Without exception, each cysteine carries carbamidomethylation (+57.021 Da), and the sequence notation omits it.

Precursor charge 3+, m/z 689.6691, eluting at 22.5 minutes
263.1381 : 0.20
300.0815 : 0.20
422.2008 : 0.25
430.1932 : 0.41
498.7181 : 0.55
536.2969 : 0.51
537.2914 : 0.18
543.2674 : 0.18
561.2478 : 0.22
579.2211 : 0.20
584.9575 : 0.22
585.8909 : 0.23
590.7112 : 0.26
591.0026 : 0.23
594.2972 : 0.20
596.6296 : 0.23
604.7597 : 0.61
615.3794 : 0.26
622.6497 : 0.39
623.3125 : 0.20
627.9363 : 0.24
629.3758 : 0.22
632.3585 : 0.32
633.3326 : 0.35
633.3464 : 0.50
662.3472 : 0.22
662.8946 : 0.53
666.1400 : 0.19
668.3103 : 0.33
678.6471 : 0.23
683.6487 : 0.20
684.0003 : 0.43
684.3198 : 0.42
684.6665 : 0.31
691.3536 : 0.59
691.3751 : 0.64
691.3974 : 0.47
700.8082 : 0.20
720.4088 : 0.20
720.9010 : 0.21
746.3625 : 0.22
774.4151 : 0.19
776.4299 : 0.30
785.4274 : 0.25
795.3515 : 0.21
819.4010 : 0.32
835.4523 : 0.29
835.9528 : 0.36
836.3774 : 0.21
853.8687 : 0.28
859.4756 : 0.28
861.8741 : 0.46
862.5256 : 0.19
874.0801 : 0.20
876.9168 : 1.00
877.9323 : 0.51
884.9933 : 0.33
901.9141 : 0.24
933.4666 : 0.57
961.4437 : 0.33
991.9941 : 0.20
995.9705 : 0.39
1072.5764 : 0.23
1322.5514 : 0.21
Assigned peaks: 632.3585 y6+, 859.4756 y8+, 819.4010 y15++, 876.9168 y16++, 933.4666 y17++, 430.1932 b4+, 498.7181 b9++, 604.7597 b11++, 1322.5514 b12+, 861.8741 b16++, 795.3515 b15-H2O++, 684.0003 p-NH3+++
Rank 1: SNLDDAKHDPDNITADVVK - high
PTMs: none
Formula: C86H139N25O34
Calculated mass: 2065.9916 Da
Explained intensity: 26%
Bond coverage: 8 of 18
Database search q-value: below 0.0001
Stretches of unproven order: S1-N2, D5-D9, P10-D11, T14-D16, V17-K19

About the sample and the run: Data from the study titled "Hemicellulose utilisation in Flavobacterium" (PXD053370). The specimen is from Flavobacterium sp. F52. Experimental condition: strain: DSM2064 (UW101); material: whole cells; medium: minimal A medium with glucose. The proteins had been digested by trypsin. MS instrument: Orbitrap Fusion.